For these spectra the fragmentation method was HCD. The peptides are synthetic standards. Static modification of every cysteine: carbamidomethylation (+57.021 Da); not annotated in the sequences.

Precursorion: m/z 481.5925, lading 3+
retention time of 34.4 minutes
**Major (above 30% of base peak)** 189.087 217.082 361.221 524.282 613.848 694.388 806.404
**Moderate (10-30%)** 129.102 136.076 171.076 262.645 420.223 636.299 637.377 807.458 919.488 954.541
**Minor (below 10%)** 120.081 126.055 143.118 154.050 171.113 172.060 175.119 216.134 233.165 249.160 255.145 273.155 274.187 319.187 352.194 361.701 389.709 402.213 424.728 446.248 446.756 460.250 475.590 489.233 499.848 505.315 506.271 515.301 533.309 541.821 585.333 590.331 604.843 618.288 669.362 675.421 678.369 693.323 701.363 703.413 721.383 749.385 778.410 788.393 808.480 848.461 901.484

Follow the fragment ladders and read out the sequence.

Precursor neutral mass is 1441.756 Da (m/z 481.5925, charge state 3+).

y ladder (C-terminus first), start = water + proton (19.018):
y1 175.119: +156.101 = R
y2 274.187: +99.068 = V
y3 361.221: +87.034 = S
y4 524.282: +163.061 = Y
y6 694.388: +170.106 = a gap consistent with A + V, or G + L/I
y8 954.541: +260.153 = a gap consistent with F + L/I
Remainder from the last y ion to MH+: 488.22 = a gap that this step does not resolve

Beginning at a proton (1.007), read the b ions from the N-terminus:
b2 217.082: +216.075 = a gap consistent with D + T, or E + S
b? 489.233: +272.151 = a gap that this step does not resolve
b? 636.299: +147.066 = F
b? 749.385: +113.086 = L/I
b? 806.404: +57.019 = G
b? 919.488: +113.084 = L/I

Reading, N- to C-terminus: [216.075][272.151]FLGLYSVR (unresolved stretches are given as masses). I and L are not distinguished.

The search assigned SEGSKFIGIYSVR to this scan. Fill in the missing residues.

216.075 Da is SE, whose residues add up to 216.075.
272.151 Da is GSK, whose residues add up to 272.148.
Peptide mass: 1441.757 Da (calculated).

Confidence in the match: 99%
Fragment annotation: 175.119 is y1 +R | 274.187 is y2 +V | 361.221 is y3 +S | 524.282 is y4 +Y | 262.645 is y4^2+ | 319.187 is y5^2+ +I | 694.388 is y6 +G | 954.541 is y8 +FI | 541.821 is y9^2+ +K | 585.333 is y10^2+ +S | 613.848 is y11^2+ +G | 678.369 is y12^2+ +E | 217.082 is b2 +SE | 489.233 is b5 +GSK | 636.299 is b6 +F | 749.385 is b7 +I | 806.404 is b8 +G | 919.488 is b9 +I | 460.250 is b9^2+ | 506.271 is y4-H2O | 533.309 is y9-NH3^2+ | 604.843 is y11-H2O^2+ | 669.362 is y12-H2O^2+ | 618.288 is b6-H2O | 788.393 is b8-H2O | 901.484 is b9-H2O | 189.087 is a2 | 721.383 is a7 | 778.410 is a8 | 475.590 is precursor-H2O^3+ | 143.118 is int IG-CO | 171.113 is int IG | 216.134 is int SK | 255.145 is int GSK-H2O | 273.155 is int GSK | 420.223 is int GSKF | 120.081 is immonium F | 136.076 is immonium Y